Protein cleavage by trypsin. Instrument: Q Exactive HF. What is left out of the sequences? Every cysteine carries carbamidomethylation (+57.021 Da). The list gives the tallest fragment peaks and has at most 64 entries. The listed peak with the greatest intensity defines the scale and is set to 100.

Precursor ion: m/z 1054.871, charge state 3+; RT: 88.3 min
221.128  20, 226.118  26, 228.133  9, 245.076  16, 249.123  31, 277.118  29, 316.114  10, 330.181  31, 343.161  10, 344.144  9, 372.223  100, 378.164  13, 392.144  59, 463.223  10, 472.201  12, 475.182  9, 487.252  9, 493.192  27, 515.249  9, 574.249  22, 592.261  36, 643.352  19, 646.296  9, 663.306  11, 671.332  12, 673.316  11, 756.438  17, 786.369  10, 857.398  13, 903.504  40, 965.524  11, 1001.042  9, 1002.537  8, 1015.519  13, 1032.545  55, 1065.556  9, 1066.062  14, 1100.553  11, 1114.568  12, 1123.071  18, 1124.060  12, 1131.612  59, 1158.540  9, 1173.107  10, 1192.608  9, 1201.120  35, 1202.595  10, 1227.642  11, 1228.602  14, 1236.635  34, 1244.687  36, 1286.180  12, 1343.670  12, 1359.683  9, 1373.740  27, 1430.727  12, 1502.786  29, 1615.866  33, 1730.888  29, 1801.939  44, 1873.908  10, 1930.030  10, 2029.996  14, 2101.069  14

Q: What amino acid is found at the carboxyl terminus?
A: Lysine, i.e. K.

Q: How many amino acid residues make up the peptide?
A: Residue count: 28.

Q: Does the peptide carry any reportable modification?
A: No.

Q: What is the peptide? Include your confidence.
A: VTFEDVAGVDEAKADLEEIVEFLRDPQK
Match confidence: secure, 99%

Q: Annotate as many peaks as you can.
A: 221.128 internal TF-CO | 226.118 internal PQ | 228.133 internal VAG | 245.076 internal ED | 249.123 internal TF | 277.118 internal FE | 316.114 internal DEA | 330.181 b3-H2O | 343.161 internal DVAG | 344.144 internal EDV | 372.223 y3 | 378.164 internal TFE | 392.144 internal FED | 487.252 y4 | 493.192 internal TFED | 574.249 b5-H2O | 592.261 b5 | 643.352 y5 | 673.316 b6-H2O | 756.438 y6 | 903.504 y7 | 965.524 y16++ | 1001.042 y17++ | 1015.519 y8-NH3 | 1032.545 y8 | 1065.556 y18++ | 1066.062 y18++ M+1 | 1123.071 y19++ | 1131.612 y9 | 1192.608 y21-NH3++ | 1201.120 y21++ | 1227.642 y22-H2O++ | 1236.635 y22++ | 1244.687 y10 | 1286.180 y23++ | 1343.670 y24++ | 1373.740 y11 | 1502.786 y12 | 1615.866 y13 | 1730.888 y14 | 1801.939 y15 | 1930.030 y16

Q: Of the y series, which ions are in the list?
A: y3, y4, y5, y6, y7, y8, y9, y10, y11, y12, y13, y14, y15, y16, y17, y18, y19, y21, y22, y23 and y24.

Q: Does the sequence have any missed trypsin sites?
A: Count: 2. Location: after K13 and R24.

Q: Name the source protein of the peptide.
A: ATP-dependent zinc metalloprotease FtsH (ftsH, A0A1I7MZQ3, Hyphomicrobium facile), residues 157 to 184; it is shared, with other genes numbering 1.

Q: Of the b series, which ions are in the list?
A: b5.